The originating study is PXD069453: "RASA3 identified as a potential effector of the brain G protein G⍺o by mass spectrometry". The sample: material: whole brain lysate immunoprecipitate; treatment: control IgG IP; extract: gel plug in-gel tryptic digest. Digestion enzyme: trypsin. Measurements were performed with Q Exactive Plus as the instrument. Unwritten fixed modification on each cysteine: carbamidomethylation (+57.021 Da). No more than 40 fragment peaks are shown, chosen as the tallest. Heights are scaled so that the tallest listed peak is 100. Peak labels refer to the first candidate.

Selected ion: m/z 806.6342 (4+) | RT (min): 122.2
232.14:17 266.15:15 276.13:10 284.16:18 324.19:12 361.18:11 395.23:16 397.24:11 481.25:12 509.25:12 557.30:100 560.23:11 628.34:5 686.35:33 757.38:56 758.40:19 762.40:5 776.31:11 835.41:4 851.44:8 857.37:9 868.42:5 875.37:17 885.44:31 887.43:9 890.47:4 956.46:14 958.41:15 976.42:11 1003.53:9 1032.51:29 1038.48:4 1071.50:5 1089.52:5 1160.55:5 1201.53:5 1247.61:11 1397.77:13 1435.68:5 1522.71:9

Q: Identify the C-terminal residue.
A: Arginine, i.e. R.

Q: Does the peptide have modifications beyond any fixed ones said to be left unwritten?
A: None to report.

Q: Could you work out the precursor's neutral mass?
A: 3222.508 Da, obtained as 4 × (m/z − 1.00728).

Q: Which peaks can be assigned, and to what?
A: 232.14 y2 +GR, 361.18 y3 +E, 557.30 y5 +PV, 686.35 y6 +E, 757.38 y7 +A, 885.44 y8 +Q, 1032.51 y9 +F, 1247.61 y11 +SQ, 1435.68 y13 +ST, 1522.71 y14 +S, 560.23 b5, 776.31 b7 +SE, 875.37 b8 +V, 976.42 b9 +T, 868.42 y8-17, 857.37 b8-18, 958.41 b9-18, 1071.50 b10-18, 266.15 internal PSV-18, 276.13 internal QF, 284.16 internal PSV, 397.24 internal PSVL

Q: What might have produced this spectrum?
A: SDTQQSEVTLSEPSVLSSTSQFQAEPVEGR (confidence 99%)

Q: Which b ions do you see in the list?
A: b5, b7, b8 and b9.

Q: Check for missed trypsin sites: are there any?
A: None.

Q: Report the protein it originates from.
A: Isoform 3 of Ankyrin-2 (Ank2, Q8C8R3-3), residues 979 to 1008; the same sequence is also encoded elsewhere (other genes: 1).

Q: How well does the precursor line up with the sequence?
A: The m/z should be 806.6364 in theory, so the error is -2.7 ppm.